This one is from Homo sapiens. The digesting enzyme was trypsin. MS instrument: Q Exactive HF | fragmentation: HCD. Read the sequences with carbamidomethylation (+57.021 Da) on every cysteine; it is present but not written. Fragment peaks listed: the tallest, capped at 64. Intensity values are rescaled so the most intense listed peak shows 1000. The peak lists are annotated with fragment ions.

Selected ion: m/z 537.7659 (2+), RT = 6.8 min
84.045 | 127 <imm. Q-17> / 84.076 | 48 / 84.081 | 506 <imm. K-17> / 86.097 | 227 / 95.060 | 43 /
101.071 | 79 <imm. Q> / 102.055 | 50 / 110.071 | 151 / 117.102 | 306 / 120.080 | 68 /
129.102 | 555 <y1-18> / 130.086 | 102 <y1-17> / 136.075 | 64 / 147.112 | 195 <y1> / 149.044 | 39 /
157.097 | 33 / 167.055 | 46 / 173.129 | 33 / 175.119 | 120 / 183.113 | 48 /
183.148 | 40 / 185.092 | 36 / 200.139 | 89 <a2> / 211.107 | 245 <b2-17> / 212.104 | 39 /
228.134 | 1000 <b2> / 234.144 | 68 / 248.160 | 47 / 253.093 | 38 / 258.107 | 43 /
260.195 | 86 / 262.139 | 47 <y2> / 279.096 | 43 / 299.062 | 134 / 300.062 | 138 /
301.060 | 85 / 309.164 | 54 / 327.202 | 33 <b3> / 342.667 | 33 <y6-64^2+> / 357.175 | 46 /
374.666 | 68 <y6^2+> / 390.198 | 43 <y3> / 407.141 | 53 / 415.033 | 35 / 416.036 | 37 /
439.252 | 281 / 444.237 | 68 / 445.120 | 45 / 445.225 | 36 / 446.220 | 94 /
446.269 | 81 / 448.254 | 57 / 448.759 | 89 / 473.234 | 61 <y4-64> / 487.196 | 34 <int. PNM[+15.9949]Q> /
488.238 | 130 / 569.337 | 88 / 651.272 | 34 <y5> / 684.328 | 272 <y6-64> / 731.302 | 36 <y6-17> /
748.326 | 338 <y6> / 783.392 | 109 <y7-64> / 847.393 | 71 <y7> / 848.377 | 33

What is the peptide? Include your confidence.
VQVPNM[+15.9949]QDK [99%]

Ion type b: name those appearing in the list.
b2 and b3.

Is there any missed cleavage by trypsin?
There are none.